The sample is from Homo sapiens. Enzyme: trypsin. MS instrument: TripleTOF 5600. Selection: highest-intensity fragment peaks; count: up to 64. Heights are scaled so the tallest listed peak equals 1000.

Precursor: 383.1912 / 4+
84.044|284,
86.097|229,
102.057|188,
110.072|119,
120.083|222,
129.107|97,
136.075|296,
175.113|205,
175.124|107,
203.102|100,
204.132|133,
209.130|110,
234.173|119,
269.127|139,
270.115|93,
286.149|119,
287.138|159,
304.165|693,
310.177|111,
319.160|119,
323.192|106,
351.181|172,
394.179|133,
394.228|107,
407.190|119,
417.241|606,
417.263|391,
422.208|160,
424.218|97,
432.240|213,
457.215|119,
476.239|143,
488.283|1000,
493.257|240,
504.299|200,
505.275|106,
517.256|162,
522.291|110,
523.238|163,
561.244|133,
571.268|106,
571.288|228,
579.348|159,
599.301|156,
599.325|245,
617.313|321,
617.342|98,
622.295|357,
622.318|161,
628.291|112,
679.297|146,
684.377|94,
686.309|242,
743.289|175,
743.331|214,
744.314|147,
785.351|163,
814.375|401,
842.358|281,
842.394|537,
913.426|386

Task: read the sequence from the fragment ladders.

Charge 4+ and m/z 383.1912 put the neutral mass of the precursor at 1528.736 Da.

The y-ion series, read from the C-terminus, with a start of 19.018 (water plus a proton):
y1 175.124: +156.106 = R
y2 304.165: +129.041 = E
y3 417.241: +113.076 = L/I
y4 488.283: +71.042 = A
y5 617.313: +129.030 = E
Step from the final y ion to the whole peptide (MH+): 912.43 = a stretch that the mass alone does not identify

Stepping through the b ions from the N-terminus, beginning from a proton (1.007):
b 351.181: +350.174 = a stretch that the mass alone does not identify
b 422.208: +71.027 = A
b 493.257: +71.049 = A
b 622.295: +129.038 = E
b 785.351: +163.056 = Y
b 913.426: +128.075 = a gap that fits K, or Q, or A + G (order open)

Putting the steps together: [350.174 Da]AAEY[128.075 Da]EALER. This is not a full sequence. Each L may be isoleucine.

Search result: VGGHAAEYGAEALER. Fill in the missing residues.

- VGGH: calculated 350.170, observed 350.174
- GA: calculated 128.059, observed 128.075
The peptide's calculated mass is 1528.727 Da.

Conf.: fairly confident, 90%
Fragment matches:
- 175.124: y1
- 304.165: y2
- 417.241: y3
- 209.130: y3^2
- 488.283: y4
- 617.313: y5
- 351.181: b4
- 422.208: b5
- 493.257: b6
- 622.295: b7
- 785.351: b8
- 842.394: b9
- 913.426: b10
- 457.215: b10^2
- 286.149: y2-H2O
- 287.138: y2-NH3
- 599.325: y5-H2O
- 129.107: a2
- 394.228: a5
- 84.044: immonium E-H2O
- 86.097: immonium L/I
- 102.057: immonium E
- 110.072: immonium H
- 136.075: immonium Y